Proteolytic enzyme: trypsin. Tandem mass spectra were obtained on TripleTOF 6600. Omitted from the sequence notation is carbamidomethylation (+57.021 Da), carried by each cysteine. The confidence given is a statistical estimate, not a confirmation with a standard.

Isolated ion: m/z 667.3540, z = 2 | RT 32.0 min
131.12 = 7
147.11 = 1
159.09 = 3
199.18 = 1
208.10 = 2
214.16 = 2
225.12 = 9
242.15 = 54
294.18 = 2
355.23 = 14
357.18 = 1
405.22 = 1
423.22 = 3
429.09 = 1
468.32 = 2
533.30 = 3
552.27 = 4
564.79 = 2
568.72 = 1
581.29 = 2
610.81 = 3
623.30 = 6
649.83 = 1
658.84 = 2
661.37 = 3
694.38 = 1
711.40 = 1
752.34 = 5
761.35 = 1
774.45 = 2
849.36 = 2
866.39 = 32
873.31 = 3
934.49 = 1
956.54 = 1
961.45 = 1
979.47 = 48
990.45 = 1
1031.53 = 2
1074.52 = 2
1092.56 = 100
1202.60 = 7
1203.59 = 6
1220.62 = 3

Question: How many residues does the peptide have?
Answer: Number of residues: 11.

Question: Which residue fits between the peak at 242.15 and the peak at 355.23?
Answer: gap=113.08; residue=leucine or isoleucine (L/I); residue mass=113.08

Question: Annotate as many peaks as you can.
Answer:
y1 +K	147.11
y2 +F	294.18
y3 +E	423.22
y4 +E	552.27
y5 +A	623.30
y6 +E	752.34
y7 +N	866.39
y8 +I	979.47
y9 +I	1092.56
y10 +Q	1220.62
y10++	610.81
b2 +IQ	242.15
b3 +I	355.23
b4 +I	468.32
b6 +NE	711.40
y3-H2O	405.22
y7-NH3	849.36
y8-H2O	961.45
y10-H2O	1202.60
y10-NH3	1203.59
b2-NH3	225.12
b6-NH3	694.38
a2	214.16
precursor-NH3++	658.84

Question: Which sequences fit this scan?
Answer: IQIINEAEEFK
Reliability: very strong, 99%

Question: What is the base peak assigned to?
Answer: The ion observed at m/z 1092.56 is y9. It represents the last 9 residues (IINEAEEFK), charge 1+.

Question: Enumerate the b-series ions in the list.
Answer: b2, b3, b4 and b6.

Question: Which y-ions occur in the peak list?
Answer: y1, y2, y3, y4, y5, y6, y7, y8, y9 and y10.

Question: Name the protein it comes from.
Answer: Clathrin light chain (CEY00_Acc19001, A0A2R6QC74), residues 144 to 154 (not unique: other genes encoding it, 1).